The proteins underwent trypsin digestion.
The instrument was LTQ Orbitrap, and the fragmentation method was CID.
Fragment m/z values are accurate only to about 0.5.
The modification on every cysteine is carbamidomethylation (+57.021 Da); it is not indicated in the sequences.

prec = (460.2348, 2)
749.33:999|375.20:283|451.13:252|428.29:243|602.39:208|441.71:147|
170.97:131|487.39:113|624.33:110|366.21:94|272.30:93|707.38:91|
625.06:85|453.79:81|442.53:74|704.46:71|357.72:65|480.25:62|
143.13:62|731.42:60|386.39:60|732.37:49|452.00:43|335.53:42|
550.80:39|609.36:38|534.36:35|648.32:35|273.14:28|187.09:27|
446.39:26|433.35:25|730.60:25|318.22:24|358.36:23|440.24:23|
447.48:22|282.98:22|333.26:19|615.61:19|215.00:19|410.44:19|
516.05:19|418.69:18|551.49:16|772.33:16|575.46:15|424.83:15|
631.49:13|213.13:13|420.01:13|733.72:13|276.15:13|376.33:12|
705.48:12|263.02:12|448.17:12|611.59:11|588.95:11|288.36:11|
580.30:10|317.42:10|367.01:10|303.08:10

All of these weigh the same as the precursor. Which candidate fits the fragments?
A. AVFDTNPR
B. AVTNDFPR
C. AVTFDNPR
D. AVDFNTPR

Best fit: A
b and y ion matches: 12 for A, 8 for B, 8 for C and 9 for D.

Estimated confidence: 0.99
Ion assignments:
* 272.30 = y(2) +PR
* 386.39 = y(3) +N
* 487.39 = y(4) +T
* 602.39 = y(5) +D
* 749.33 = y(6) +F
* 375.20 = y(6)²⁺
* 170.97 = b(2) +AV
* 318.22 = b(3) +F
* 433.35 = b(4) +D
* 534.36 = b(5) +T
* 648.32 = b(6) +N
* 731.42 = y(6)-H2O
* 143.13 = a(2)
* 451.13 = prec-H2O²⁺